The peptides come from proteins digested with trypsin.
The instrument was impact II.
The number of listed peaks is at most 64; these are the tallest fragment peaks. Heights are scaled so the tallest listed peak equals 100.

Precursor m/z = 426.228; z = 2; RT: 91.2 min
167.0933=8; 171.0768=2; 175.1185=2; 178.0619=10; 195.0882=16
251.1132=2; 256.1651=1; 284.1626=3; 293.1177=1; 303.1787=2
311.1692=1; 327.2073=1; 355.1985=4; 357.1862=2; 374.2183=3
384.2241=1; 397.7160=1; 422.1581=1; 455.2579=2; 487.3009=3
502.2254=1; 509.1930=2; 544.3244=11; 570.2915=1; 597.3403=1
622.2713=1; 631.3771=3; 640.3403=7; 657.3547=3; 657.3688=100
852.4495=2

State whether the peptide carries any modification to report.
Nope.

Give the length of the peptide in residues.
9 amino acid residues.

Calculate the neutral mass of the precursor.
Mass (neutral) 850.441 Da, computed as (m/z − 1.00728) × 2.

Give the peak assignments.
- 175.1185: y(1)
- 303.1787: y(3)
- 657.3688: y(7)
- 397.7160: y(8)++
- 195.0882: b(2)
- 640.3403: y(7)-NH3
- 167.0933: a(2)
- 355.1985: int. GLSP

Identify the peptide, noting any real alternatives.
GHGLSPGAR (confidence 90%)